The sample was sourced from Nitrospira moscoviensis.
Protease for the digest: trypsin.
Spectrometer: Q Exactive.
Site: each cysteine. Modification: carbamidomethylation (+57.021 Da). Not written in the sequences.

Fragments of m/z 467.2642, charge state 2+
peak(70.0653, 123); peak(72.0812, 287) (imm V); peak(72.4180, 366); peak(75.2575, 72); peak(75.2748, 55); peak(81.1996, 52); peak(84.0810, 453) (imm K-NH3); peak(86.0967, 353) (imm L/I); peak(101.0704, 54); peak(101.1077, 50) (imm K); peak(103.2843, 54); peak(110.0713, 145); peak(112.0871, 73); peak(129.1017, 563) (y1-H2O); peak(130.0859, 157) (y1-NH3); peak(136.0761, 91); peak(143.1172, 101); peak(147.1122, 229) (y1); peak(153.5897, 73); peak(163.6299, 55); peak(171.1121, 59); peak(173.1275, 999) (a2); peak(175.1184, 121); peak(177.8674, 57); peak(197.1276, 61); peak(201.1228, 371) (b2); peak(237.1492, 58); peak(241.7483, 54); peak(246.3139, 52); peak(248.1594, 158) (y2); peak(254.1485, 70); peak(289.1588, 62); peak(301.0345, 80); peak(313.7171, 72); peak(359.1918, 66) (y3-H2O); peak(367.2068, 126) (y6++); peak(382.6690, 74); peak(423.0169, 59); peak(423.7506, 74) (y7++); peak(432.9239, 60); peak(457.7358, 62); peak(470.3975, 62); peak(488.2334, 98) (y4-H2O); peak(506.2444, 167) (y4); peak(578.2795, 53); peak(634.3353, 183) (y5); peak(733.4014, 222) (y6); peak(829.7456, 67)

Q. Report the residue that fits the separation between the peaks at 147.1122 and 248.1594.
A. Measured gap 101.0472 versus residue mass 101.0477: a match to threonine (T).

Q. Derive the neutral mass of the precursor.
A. By the relation M = (m/z − 1.00728) × 2, M is 932.514 Da.

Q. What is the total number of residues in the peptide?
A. A total of 8 residues.

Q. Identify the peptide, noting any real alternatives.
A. SLVKEETK
Assignment confidence: high